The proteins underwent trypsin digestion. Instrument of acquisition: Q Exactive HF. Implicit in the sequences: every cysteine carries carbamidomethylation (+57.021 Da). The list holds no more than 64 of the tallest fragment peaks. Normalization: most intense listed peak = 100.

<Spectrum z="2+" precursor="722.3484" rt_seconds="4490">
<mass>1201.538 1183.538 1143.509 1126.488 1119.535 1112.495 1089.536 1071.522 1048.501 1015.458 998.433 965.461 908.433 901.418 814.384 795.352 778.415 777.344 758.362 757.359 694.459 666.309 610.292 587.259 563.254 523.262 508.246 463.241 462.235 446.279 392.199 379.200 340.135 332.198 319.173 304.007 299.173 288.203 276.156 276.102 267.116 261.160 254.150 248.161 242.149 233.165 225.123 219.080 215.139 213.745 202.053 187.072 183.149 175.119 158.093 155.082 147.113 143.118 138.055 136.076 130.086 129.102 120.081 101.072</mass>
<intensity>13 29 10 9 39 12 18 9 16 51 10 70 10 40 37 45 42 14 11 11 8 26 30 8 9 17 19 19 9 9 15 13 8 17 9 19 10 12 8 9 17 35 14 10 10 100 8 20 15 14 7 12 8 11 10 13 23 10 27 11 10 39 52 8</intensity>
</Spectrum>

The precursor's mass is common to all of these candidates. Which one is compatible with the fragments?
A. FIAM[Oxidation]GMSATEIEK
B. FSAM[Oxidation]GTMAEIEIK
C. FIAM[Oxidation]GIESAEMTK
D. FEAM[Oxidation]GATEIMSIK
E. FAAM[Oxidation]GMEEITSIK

C, that is, FIAM[Oxidation]GIESAEMTK. Matches among the b and y ions: 8 for A, 1 for B, 12 for C, 1 for D and 1 for E.

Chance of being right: 99%
Peak annotations:
a_2 233.17
y_9 965.46
immonium F 120.08
y_7 795.35
y_11-CH4SO 1119.54
y_1-H2O 129.10
b_2 261.16
y_11 1183.54
y_6 666.31
y_1 147.11
y_4 508.25
b_3 332.20
y_10-CH4SO 1048.50
y_7-H2O 777.34
y_3 379.20
y_10 1112.50
y_8 908.43
y_1-NH3 130.09
y_2 248.16
int(AM[Oxidation]G) 276.10
Probably mixed in: EGLQNSGFSGFSGR (2+, m/z 721.84): y_1 175.12, b_2 187.07, y_3 319.17, y_5 523.26, y_6 610.29, y_7 757.36, y_8 814.38, y_9 901.42, y_10 1015.46